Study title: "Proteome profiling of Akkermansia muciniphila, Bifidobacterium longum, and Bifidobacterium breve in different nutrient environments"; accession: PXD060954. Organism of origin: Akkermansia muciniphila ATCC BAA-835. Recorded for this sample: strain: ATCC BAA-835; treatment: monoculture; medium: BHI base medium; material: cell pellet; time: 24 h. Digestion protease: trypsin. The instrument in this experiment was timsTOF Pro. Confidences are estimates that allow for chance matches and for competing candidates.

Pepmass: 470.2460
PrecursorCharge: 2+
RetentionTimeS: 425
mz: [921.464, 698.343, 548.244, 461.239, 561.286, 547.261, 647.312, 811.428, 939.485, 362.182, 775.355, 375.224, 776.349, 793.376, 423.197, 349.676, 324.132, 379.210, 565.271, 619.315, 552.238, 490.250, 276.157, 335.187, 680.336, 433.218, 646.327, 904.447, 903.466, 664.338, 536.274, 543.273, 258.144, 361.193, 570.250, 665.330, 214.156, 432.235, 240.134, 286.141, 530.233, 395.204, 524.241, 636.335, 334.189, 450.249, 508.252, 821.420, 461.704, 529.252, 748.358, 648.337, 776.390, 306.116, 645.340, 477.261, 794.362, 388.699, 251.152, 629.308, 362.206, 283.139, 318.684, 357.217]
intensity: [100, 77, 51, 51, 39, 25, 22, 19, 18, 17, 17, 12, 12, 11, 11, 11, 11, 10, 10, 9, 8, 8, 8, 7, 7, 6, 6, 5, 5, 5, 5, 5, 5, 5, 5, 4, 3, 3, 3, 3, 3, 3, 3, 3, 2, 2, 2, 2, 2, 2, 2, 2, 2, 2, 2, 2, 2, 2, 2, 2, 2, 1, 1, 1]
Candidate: QLHADVEK (near certain, 99%)
Modifications: none | Monoisotopic mass: 938.4821 Da | Precursor mass error: -5.0 ppm | Bond coverage: 7 of 7 | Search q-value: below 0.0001 | From protein: Valine--tRNA ligase (valS, B2UMS7) | Species: Akkermansia muciniphila | Residues whose order the peaks leave open: none
Peaks accounted for: 214.16 = a2 | 258.14 = y2-H2O | 276.16 = y2 | 283.14 = b5²⁺ | 286.14 = internal-ADV | 324.13 = internal-HAD | 349.68 = y6²⁺ | 357.22 = y3-H2O | 361.19 = b3-H2O | 362.18 = b3-NH3 | 375.22 = y3 | 379.21 = b3 | 423.20 = internal-HADV | 432.24 = b4-H2O | 433.22 = b4-NH3 | 450.25 = b4 | 461.24 = precursor-H2O²⁺ | 490.25 = y4 | 543.27 = y5-H2O | 547.26 = b5-H2O | 548.24 = b5-NH3 | 561.29 = y5 | 565.27 = b5 | 646.33 = b6-H2O | 647.31 = b6-NH3 | 664.34 = b6 | 680.34 = y6-H2O | 698.34 = y6 | 776.35 = b7-NH3 | 793.38 = b7 | 811.43 = y7 | 939.49 = precursor